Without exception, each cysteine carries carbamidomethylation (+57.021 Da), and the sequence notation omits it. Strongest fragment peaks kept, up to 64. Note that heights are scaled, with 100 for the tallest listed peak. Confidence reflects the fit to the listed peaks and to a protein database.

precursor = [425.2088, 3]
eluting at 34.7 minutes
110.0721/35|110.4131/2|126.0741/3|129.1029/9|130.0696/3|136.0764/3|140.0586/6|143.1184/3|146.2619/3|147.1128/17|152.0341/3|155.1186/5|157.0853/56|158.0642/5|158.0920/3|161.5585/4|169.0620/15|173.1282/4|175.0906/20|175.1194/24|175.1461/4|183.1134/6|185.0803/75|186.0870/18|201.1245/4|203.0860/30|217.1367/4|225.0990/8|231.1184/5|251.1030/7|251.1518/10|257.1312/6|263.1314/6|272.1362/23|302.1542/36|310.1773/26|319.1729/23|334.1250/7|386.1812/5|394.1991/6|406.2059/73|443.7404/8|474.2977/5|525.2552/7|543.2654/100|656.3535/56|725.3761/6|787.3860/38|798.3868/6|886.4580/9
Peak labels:
  175.1194 y1 +R
  319.1729 y3 +GS
  406.2059 y4 +S
  543.2654 y5 +H
  272.1362 y5²⁺
  656.3535 y6 +I
  787.3860 y7 +M
  394.1991 y7²⁺
  886.4580 y8 +V
  158.0920 y1-NH3
  525.2552 y5-H2O
  263.1314 y5-H2O²⁺
  225.0990 internal HS
  231.1184 internal VM
  251.1518 internal IH
  110.0721 immonium H
Proposed peptide: QVCVMIHSGSR - 99%
Modified residues: only the fixed ones; Monoisotopic mass: 1272.6067 Da; Matched intensity: 51%; Bonds covered: 7 of 10; Organism: Homo sapiens; Measured neutral mass: 1272.605 Da; Order taken from the database: Q1-C3, G9-S10

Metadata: The sample material stems from Homo sapiens. Note that fragmentation was by HCD.